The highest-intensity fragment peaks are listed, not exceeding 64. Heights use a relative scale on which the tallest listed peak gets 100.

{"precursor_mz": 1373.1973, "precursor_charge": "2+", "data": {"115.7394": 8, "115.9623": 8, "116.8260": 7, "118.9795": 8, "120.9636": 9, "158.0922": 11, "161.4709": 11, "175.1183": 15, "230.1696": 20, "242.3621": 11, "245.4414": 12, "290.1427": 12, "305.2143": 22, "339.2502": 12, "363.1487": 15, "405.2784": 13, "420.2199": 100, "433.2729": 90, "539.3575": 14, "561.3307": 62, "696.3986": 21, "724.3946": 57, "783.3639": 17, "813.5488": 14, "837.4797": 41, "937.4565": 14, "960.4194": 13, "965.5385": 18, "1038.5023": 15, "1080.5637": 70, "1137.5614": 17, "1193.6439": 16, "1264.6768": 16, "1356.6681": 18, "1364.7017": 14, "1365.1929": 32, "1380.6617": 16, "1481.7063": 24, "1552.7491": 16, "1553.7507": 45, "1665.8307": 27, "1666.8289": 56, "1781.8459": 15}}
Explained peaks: 158.0922 is y1-NH3, 175.1183 is y1, 305.2143 is whole tag, 405.2784 is a1, 420.2199 is y4, 433.2729 is b1, 561.3307 is b2, 696.3986 is a3, 724.3946 is b3, 837.4797 is b4, 937.4565 is y9, 965.5385 is b5, 1038.5023 is y10, 1080.5637 is b6, 1137.5614 is y11, 1193.6439 is b7, 1264.6768 is b8, 1380.6617 is y13, 1481.7063 is y14, 1552.7491 is y15, 1665.8307 is y16
Candidates, best first:
1. (tmtpro)-QQYLQDLATNEVTTTSLDSASR - firm
Molecular formula: C109[13C]7H190N30[15N]2O44
Monoisotopic mass: 2744.3789 Da
Mass error: +0.4 ppm
Share of listed intensity explained: 65%
Cleavages seen: 14 of 21
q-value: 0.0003
Protein's organism: Mus musculus
Measured neutral mass: 2744.380 Da

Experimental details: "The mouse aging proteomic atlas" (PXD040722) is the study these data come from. The material is from Mus musculus. Experimental condition: strain: C57BL/6J; genotype: wild type; mixed in run: ages 6, 15, 24 and 30 months. Digest: trypsin. The mass spectrometer used for acquisition was Orbitrap Fusion Lumos.